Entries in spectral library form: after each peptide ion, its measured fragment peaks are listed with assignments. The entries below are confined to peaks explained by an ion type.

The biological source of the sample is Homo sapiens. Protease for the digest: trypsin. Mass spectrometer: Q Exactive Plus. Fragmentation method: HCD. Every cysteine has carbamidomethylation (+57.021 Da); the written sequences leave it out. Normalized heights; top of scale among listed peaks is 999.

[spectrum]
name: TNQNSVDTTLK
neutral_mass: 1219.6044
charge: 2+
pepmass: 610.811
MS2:
1005.520   241 (y(9)+)
988.493   441 (y(9)-NH3+)
877.461   728 (y(8)+)
860.441   185 (y(8)-NH3+)
763.419   695 (y(7)+)
676.386   370 (y(6)+)
577.319   909 (y(5)+)
494.261   277 (y(9)-H2O++)
462.292   646 (y(4)+)
361.243   303 (y(3)+)
343.235   147 (y(3)-H2O+)
327.129   230 (b(3)-NH3+)
260.196   281 (y(2)+)
243.109   267 (internal NQ)
216.097   725 (b(2)+)
215.138   286 (internal TL)
199.071   311 (b(2)-NH3+)
198.087   204 (b(2)-H2O+)
197.129   223 (internal TL-H2O)
147.112   660 (y(1)+)
130.086   364 (y(1)-NH3+)
129.102   999 (y(1)-H2O+)
101.071   643 (imm Q)
Assignment confidence: 0.99

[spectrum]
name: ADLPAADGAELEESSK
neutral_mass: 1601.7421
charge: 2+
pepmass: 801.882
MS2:
1303.607   399 (y(13)+)
1206.548   488 (y(12)+)
1135.510   626 (y(11)+)
1064.474   471 (y(10)+)
949.445   622 (y(9)+)
821.381   199 (y(7)+)
692.342   226 (y(6)+)
652.304   999 (y(13)++)
579.262   212 (y(5)+)
450.219   239 (y(4)+)
355.160   477 (internal PAAD)
321.180   249 (y(3)+)
300.154   264 (b(3)+)
258.108   151 (internal AAD)
240.134   389 (internal PAA)
187.071   207 (b(2)+)
169.097   616 (internal PA)
147.113   467 (y(1)+)
141.102   502 (internal PA-CO)
130.086   191 (y(1)-NH3+)
129.102   735 (y(1)-H2O+)
102.055   161 (imm E)
Assignment confidence: 0.99